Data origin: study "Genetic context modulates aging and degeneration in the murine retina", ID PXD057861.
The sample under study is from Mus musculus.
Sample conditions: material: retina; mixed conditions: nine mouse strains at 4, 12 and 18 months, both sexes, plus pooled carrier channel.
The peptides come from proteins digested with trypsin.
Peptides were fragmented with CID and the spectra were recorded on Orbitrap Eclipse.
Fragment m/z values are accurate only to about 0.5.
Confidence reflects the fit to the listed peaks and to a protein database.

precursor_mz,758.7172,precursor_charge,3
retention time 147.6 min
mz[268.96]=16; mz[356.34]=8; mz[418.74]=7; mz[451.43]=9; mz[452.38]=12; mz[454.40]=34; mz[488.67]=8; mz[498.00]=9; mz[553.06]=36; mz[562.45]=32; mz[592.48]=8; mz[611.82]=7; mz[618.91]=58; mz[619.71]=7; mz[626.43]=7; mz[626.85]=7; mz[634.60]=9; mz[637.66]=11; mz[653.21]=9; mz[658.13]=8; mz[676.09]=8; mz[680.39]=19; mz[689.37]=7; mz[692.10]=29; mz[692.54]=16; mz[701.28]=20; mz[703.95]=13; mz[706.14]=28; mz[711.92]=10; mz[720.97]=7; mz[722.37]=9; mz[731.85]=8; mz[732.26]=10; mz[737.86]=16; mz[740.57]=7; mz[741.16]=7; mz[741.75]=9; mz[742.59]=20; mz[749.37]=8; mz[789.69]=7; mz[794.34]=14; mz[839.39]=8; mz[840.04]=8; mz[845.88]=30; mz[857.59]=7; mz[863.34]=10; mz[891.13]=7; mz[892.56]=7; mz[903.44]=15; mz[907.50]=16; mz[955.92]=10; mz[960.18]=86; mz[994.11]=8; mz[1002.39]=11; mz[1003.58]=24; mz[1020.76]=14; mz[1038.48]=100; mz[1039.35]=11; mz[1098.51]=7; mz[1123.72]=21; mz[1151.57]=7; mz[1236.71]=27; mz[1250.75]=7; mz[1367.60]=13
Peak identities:
mz,ion
1038.48,y9
960.18,b14²⁺
618.91,b8²⁺
454.40,b5²⁺
562.45,b7²⁺
845.88,b12²⁺
1236.71,b8
1003.58,b15²⁺
1123.72,b7
680.39,b3
907.50,b5
903.44,b13²⁺
794.34,b4
1367.60,y12
452.38,b1
1039.35,y9+i
498.00,b6²⁺
356.34,y3
789.69,b11²⁺
1151.57,y10
Proposed peptide: [TMTpro]-FEVNISELPDEIDISSY
Conf.: 0.99
Runners-up: nothing close
Formula: C96[13C]7H157N19[15N]2O36
Calculated monoisotopic mass: 2273.1276 Da
Precursor mass error: +1.0 ppm
Cleavages seen: 12 of 16
Species: Mus musculus
Cleavage: one end was not made by the enzyme